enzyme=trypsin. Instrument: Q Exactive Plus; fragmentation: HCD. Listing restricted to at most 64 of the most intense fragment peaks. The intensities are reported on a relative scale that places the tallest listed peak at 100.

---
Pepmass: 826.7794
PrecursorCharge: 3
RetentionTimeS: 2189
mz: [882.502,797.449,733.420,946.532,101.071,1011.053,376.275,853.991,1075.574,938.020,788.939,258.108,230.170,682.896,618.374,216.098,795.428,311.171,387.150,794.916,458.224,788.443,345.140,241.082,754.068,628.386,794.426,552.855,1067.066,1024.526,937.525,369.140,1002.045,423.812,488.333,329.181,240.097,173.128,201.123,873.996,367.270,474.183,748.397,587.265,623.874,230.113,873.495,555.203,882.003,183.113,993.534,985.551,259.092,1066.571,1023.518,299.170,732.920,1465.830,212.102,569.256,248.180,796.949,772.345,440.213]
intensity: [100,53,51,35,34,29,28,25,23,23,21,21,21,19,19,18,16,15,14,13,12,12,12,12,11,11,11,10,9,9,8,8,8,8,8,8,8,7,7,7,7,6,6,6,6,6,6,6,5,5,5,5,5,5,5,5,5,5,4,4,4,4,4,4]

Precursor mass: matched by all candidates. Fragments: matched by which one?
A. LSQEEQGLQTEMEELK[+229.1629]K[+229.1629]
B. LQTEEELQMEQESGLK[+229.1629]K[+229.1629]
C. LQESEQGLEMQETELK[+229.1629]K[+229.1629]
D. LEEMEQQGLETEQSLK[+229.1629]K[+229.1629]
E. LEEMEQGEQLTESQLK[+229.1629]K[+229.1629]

A, LSQEEQGLQTEMEELK[+229.1629]K[+229.1629]. The b and y ion matches total 20 for A, 3 for B, 13 for C, 3 for D and 3 for E.

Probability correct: 99%
Fragment ions: imm Q = 101.071; a2 = 173.128; b2-H2O = 183.113; b2 = 201.123; int. QT-H2O = 212.102; int. SQ = 216.098; int. QT = 230.113; cleaved tag = 230.170; int. QE-H2O = 240.097; int. EE-H2O = 241.082; int. QE = 258.108; int. EE = 259.092; int. QGL = 299.170; b3-H2O = 311.171; b3 = 329.181; int. SQE = 345.140; y2(2+) = 367.270; int. QEE-H2O = 369.140; y1 = 376.275; int. QEE = 387.150; y3(2+) = 423.812; b4-H2O = 440.213; b4 = 458.224; int. SQEE = 474.183; y4(2+) = 488.333; y5(2+) = 552.855; b5-H2O = 569.256; b5 = 587.265; y6(2+) = 618.374; y7(2+) = 682.896; y8(2+) = 733.420; b7 = 772.345; y9-H2O(2+) = 788.443; y9-NH3(2+) = 788.939; y9(2+) = 797.449; y10(2+) = 853.991; y11-H2O(2+) = 873.495; y11-NH3(2+) = 873.996; y11(2+) = 882.502; y12-H2O(2+) = 937.525; y12-NH3(2+) = 938.020; y12(2+) = 946.532; y13-H2O(2+) = 1002.045; y13(2+) = 1011.053; y14-H2O(2+) = 1066.571; y14-NH3(2+) = 1067.066; y14(2+) = 1075.574; y8 = 1465.830